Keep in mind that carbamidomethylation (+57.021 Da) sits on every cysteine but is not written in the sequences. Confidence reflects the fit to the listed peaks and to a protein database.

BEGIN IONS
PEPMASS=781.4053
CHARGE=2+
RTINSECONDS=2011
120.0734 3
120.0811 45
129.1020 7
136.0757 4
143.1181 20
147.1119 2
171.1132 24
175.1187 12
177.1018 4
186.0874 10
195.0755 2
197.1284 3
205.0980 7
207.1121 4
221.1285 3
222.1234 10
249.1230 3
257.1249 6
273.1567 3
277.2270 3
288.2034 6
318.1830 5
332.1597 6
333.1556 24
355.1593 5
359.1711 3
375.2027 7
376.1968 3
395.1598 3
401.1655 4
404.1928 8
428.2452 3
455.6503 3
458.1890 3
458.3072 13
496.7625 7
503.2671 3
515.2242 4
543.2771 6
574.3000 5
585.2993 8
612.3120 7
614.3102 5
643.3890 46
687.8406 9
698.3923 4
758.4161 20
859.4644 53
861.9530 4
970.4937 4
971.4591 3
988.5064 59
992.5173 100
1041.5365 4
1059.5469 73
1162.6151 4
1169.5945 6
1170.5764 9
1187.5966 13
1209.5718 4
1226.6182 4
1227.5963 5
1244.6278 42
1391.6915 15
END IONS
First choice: AVFGQAETDGQGLIR (prob. 0.99)
Modified residues: none | Chemical formula: C67H108N20O23 | Monoisotopic mass: 1560.7896 Da | Share of listed intensity explained: 71% | Bond coverage: 11 of 14 | Protein's organism: Anaerostipes caccae | Precursor neutral mass: 1560.796 Da | Stretches of unproven order: A1-V2, G10-Q11, G12-L13
Annotated peaks: [(175.1187, "y(1)"), (288.2034, "y(2)"), (458.3072, "y(4)"), (643.3890, "y(6)"), (758.4161, "y(7)"), (859.4644, "y(8)"), (988.5064, "y(9)"), (1059.5469, "y(10)"), (1187.5966, "y(11)"), (1244.6278, "y(12)"), (1391.6915, "y(13)"), (171.1132, "b(2)"), (318.1830, "b(3)"), (375.2027, "b(4)"), (503.2671, "b(5)"), (574.3000, "b(6)"), (970.4937, "y(9)-18"), (1041.5365, "y(10)-18"), (1169.5945, "y(11)-18"), (1170.5764, "y(11)-17"), (585.2993, "y(11)-18^2"), (1226.6182, "y(12)-18"), (1227.5963, "y(12)-17"), (687.8406, "y(13)-17^2"), (143.1181, "a(2)"), (177.1018, "int FG-28"), (186.0874, "int GQ"), (205.0980, "int FG"), (257.1249, "int GQA"), (333.1556, "int FGQ"), (404.1928, "int FGQA"), (120.0811, "Imm-F")]

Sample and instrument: The study covers Anaerostipes caccae and Pseudoramibacter alactolyticus. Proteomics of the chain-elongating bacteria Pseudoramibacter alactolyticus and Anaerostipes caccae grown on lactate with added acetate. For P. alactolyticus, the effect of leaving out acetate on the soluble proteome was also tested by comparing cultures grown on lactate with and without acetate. Recorded for this sample: material: cells; time: mid-exponential phase. The peptides come from proteins digested with trypsin. These are HCD spectra acquired on Q Exactive.